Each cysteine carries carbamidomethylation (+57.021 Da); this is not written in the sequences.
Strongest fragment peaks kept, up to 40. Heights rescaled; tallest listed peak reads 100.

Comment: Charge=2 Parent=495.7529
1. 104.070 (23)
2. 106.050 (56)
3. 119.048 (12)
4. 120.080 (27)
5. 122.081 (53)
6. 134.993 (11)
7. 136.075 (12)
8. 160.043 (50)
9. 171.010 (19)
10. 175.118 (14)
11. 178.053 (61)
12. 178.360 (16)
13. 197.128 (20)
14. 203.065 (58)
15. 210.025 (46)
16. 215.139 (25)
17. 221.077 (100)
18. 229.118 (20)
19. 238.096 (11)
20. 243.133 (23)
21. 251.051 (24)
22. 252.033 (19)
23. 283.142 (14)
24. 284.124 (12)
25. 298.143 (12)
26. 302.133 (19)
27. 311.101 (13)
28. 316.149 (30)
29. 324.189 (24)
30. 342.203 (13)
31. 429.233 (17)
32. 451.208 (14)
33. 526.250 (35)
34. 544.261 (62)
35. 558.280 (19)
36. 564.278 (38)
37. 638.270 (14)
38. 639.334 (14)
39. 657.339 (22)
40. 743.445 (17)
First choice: EIVSDLIDS (prob. 99%)
Elemental formula: C42H71N9O18
Calculated monoisotopic mass: 989.4917 Da
Mass error: -0.5 ppm
Bond coverage: 7 of 8
Protein: A-kinase anchor protein 4 (AKAP4, Q5JQC9)
Residues: 377-385
Taxon: Homo sapiens
Precursor neutral mass: 989.491 Da
Specificity: one end was not made by the enzyme
Order not fixed by the main ion series: E1-I2
Interpreted peaks: y1 at 106.050, y2-H2O at 203.065, a2 at 215.139, y2 at 221.077, int. DL at 229.118, b2 at 243.133, int. VSD-H2O at 284.124, int. VSD at 302.133, y3-H2O at 316.149, b3-H2O at 324.189, b3 at 342.203, b4 at 429.233, b5-H2O at 526.250, b5 at 544.261, b6-H2O at 639.334, b6 at 657.339

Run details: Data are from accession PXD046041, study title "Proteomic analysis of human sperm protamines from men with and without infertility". Taxon: Homo sapiens. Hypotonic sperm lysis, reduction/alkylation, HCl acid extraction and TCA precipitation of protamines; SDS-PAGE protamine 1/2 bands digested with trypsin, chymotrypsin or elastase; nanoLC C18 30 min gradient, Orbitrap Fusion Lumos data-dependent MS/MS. The sample: material: sperm; extract: acid-extracted protamines, gel bands of protamine 1 and 2. Cleaved with trypsin. Spectrometer: Orbitrap Fusion Lumos.